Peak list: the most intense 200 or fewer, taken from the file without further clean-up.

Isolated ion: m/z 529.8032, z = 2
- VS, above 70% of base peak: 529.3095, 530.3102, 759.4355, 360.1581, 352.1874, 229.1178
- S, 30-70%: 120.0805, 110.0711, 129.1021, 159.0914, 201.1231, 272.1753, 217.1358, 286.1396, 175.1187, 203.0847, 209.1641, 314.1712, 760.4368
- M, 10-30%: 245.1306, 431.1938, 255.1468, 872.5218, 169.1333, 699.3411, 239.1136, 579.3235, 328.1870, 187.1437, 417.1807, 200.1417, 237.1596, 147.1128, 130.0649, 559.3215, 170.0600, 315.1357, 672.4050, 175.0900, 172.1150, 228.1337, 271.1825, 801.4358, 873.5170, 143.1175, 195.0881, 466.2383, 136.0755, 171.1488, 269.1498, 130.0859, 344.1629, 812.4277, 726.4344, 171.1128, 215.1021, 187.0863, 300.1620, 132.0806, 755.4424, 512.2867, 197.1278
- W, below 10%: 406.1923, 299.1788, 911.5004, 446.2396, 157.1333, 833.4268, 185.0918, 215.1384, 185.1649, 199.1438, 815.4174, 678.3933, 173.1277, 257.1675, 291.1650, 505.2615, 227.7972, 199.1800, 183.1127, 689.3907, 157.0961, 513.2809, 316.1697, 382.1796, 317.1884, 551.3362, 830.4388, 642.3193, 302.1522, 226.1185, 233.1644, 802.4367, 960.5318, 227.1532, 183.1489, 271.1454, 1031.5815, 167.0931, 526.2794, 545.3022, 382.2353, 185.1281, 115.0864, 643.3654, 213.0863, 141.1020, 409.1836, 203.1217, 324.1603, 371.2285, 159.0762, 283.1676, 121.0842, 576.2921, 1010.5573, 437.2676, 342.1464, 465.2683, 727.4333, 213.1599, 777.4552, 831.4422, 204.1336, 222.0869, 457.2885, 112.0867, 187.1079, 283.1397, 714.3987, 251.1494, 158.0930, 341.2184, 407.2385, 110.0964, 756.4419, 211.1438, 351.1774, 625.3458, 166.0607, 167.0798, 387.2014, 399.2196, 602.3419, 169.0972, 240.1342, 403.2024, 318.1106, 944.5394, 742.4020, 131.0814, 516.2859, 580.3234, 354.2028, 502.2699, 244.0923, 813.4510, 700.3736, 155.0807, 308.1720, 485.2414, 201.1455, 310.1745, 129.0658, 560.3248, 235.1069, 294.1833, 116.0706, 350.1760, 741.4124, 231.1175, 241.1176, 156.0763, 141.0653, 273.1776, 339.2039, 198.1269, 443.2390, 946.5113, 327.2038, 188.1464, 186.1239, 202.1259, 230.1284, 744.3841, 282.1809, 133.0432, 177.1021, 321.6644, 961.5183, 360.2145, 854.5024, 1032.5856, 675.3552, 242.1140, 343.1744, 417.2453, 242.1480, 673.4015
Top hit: WLSLLEAAR
Match probability: 99%
Formula: C49H79N13O13; Monoisotopic mass: 1057.5920 Da; Cleavages seen: 8 of 8; Protein match: Nesprin-2 (Syne2, Q6ZWQ0); Position in protein: 3441-3449; Protein's organism: Mus musculus; Observed mass: 1057.592 Da; Order not shown by the fragments: none
Annotation:
imm. R-NH3 112.0867
y(1)-NH3 158.0930
imm. W 159.0914
y(1) 175.1187
a(2) 272.1753
a(2) M+1 273.1776
y(3)-NH3 300.1620
y(3) 317.1884
b(3) 387.2014
y(4) 446.2396
y(5) 559.3215
y(5) M+1 560.3248
y(6) 672.4050
y(7) 759.4355
y(7) M+1 760.4368
b(7) 813.4510
y(8)-H2O 854.5024
y(8) 872.5218

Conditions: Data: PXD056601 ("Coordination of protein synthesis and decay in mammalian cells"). The sample originates from Mus musculus. Enzymatic digestion was performed using trypsin. The peptide ions were fragmented by HCD; the mass spectrometer was Orbitrap Exploris 480.